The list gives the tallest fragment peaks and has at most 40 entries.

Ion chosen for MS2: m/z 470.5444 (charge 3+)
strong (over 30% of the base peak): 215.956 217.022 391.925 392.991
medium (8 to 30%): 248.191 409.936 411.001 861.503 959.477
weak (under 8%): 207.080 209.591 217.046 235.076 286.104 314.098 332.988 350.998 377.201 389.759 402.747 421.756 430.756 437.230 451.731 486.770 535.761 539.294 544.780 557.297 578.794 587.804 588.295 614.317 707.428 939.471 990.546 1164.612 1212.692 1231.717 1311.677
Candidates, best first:
- M[Oxidation]SSEGPPR[Label:13C(6)]MS[Phospho]PK[Label:2H(4)] | 99%
Chemical formula: C47[13C]6H87[2H]4N16O22PS2
Precursor mass error: -0.8 ppm
Explained intensity: 16%
Bond coverage: 5 of 11
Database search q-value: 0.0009
Protein match: Ataxin-2 (ATXN2, Q99700)
Neutral mass: 1408.611 Da
Order not fixed by the main ion series: M1-S2, P6-S10, P11-K12
Fragment assignments: y2 at 248.19; y7^2 at 451.73; y8 at 959.48; y9^2 at 544.78; y10^2 at 588.30; b2 at 235.08; y6-H3PO4 at 707.43; y7-H3PO4^2 at 402.75; y8-H3PO4 at 861.50; y9-H3PO4 at 990.55; y9-H2O^2 at 535.76; y10-H3PO4^2 at 539.29; y11-H3PO4 at 1164.61; a2 at 207.08

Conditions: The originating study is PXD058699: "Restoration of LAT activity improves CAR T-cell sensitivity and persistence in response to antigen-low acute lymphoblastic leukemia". The sample is from Homo sapiens. The study asks why CD22BBz CAR T-cells respond poorly to antigen-low leukemia, using SILAC phosphoproteomics. CD22BBz CAR Jurkat cells were co-incubated for 15 minutes with NALM6 cells expressing wild-type or low CD22. Heavy and light CAR-Jurkat cells were mixed per replicate, with label-flip in two of four replicates. The peptides come from proteins digested with trypsin. MS/MS acquired on Q Exactive HF-X. The peak lists were processed by MaxQuant, which moves fragments of known charge to their 1+ m/z.